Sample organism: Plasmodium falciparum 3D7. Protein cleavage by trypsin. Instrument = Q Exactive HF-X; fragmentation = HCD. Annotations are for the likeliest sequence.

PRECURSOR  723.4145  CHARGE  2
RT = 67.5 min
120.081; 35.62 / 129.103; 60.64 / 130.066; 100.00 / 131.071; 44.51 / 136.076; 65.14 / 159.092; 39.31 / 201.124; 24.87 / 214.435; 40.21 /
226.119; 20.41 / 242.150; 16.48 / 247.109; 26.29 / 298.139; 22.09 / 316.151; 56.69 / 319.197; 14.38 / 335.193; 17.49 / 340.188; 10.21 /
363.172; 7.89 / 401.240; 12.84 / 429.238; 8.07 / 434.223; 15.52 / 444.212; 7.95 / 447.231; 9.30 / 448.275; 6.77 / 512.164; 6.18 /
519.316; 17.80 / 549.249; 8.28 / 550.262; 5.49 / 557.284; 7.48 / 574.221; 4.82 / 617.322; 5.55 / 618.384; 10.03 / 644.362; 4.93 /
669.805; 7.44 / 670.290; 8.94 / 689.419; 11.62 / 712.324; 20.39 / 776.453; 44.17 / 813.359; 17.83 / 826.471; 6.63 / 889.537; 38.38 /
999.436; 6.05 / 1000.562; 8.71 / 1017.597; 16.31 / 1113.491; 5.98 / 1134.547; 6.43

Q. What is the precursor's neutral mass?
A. 1444.814 Da = 2 × (m/z − 1.00728).

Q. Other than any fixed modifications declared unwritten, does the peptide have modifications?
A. No reportable modification.

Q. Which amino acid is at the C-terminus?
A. Lysine (K).

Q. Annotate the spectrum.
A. y(3) +TSK = 335.193, y(4) +L = 448.275, y(5) +A = 519.316, y(6) +V = 618.384, y(7) +A = 689.419, y(8) +S = 776.453, y(9) +L = 889.537, y(10) +Q = 1017.597, b(2) +LS = 201.124, b(3) +D = 316.151, b(4) +L = 429.238, y(1)-H2O = 129.103, y(10)-NH3 = 1000.562, b(3)-H2O = 298.139, a(4) = 401.240, int AVA = 242.150, int SDLQ = 444.212

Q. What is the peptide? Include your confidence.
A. LSDLQLSAVALTSK
Probability: 0.99